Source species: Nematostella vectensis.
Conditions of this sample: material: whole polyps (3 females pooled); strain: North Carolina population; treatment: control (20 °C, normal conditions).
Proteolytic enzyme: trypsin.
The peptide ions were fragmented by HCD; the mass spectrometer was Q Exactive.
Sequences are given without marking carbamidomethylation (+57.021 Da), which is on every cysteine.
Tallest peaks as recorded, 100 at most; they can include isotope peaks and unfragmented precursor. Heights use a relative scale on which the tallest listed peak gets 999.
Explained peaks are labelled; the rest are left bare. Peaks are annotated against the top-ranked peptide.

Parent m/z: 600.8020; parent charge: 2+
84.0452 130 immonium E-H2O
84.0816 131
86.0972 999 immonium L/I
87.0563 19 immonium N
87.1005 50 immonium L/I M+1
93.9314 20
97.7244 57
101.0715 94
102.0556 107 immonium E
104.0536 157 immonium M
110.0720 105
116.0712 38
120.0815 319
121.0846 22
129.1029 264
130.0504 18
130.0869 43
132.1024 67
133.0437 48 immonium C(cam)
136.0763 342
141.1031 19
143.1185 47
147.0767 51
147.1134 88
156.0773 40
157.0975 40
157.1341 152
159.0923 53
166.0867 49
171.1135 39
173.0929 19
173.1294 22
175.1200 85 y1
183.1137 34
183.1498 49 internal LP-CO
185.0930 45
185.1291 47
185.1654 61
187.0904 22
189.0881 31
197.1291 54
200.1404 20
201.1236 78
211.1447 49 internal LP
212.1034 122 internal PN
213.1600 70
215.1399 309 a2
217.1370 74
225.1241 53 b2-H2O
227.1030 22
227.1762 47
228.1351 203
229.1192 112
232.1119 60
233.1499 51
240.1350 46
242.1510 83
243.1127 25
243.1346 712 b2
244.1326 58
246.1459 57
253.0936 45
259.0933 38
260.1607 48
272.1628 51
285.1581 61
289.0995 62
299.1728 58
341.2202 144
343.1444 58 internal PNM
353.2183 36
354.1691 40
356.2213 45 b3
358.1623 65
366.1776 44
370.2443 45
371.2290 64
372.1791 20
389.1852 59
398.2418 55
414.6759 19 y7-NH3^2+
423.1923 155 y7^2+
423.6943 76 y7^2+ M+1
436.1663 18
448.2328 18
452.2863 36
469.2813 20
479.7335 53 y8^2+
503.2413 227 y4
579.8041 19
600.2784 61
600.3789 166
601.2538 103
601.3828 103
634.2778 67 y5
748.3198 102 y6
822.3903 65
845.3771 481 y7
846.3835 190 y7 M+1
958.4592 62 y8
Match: LELPNMPCAR
Reliability: 99%
Not ruled out: -
Formula: C50H85N15O15S2; Calculated mass: 1199.5791 Da; Backbone bonds with an ion: 6 of 9; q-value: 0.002; Source protein: Uncharacterized protein (NEMVEDRAFT_v1g231809, A7RHG1); Organism: Nematostella vectensis; Residues whose order the peaks leave open: L1-E2, P7-A9